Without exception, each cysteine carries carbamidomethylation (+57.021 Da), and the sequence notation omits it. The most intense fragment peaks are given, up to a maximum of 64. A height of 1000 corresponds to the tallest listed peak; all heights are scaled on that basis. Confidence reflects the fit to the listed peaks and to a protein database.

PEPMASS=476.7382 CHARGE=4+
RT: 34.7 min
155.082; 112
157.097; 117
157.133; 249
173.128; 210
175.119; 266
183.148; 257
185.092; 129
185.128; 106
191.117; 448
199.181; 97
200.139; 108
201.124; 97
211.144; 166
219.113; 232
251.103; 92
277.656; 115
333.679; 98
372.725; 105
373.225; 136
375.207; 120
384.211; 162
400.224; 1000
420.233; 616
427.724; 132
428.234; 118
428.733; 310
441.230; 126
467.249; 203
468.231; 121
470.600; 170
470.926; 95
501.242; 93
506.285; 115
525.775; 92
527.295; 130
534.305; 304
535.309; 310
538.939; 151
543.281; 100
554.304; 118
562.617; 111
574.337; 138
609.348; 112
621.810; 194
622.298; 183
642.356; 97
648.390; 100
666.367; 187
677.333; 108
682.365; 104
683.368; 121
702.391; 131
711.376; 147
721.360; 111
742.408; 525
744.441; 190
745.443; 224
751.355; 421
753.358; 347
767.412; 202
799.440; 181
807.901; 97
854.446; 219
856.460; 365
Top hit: FAALMQHQATDKEQTGK 90%
Calculated monoisotopic mass: 1902.9258 Da | Mass error: -1.1 ppm | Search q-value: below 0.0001 | Order not shown by the fragments: F1-A2, M5-Q6, H7-K17
Identified fragments:
621.810: y11++
751.355: y13++
501.242: y13+++
807.901: y14++
538.939: y14+++
562.617: y15+++
219.113: b2
677.333: y12-NH3++
191.117: a2
Another precursor seems to contribute: GRKPDQPLYVPR/3 at m/z 475.94, with y1 175.119, y4 534.305, b5 554.304, b6 682.365, y6 744.441

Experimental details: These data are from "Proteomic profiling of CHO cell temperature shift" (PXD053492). Organism: Cricetulus griseus. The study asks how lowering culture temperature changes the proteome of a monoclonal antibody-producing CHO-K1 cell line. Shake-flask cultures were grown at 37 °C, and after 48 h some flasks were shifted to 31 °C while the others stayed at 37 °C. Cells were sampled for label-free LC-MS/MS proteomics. Sample details: strain: CHO-K1 (monoclonal antibody producing); material: cells; medium: SFM-II; treatment: 37 °C (no shift). The sample was digested using trypsin. For these measurements the instrument was Orbitrap Eclipse and fragmentation was done by HCD.